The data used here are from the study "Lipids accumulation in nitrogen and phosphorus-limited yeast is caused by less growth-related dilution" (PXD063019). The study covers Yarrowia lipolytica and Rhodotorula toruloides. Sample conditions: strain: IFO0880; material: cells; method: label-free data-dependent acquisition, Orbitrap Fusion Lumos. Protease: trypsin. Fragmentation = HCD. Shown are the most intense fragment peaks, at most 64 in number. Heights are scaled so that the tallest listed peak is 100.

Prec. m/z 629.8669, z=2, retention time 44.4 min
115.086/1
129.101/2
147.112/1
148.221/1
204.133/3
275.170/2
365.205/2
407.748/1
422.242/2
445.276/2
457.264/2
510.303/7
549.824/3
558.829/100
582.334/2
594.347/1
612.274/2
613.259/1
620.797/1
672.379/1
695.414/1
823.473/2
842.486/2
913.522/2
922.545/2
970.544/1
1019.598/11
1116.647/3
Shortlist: {"AAPPVQLHGLAGK": "99%"}
Chemical formula: C57H95N17O15; Error: -0.1 ppm; Explained intensity: 89%; Backbone bonds with an ion: 11 of 12; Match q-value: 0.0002; Peptide ends: one end was not made by the enzyme; Stretches of unproven order: G9-L10
Fragment assignments: 115.086 is a2, 129.101 is y1-H2O, 147.112 is y1, 204.133 is y2, 275.170 is y3, 422.242 is int PPVQ, 445.276 is y5, 510.303 is y10^2+, 558.829 is y11^2+, 582.334 is y6, 594.347 is y12^2+, 672.379 is int PPVQLH, 695.414 is y7, 823.473 is y8, 922.545 is y9, 1019.598 is y10, 1116.647 is y11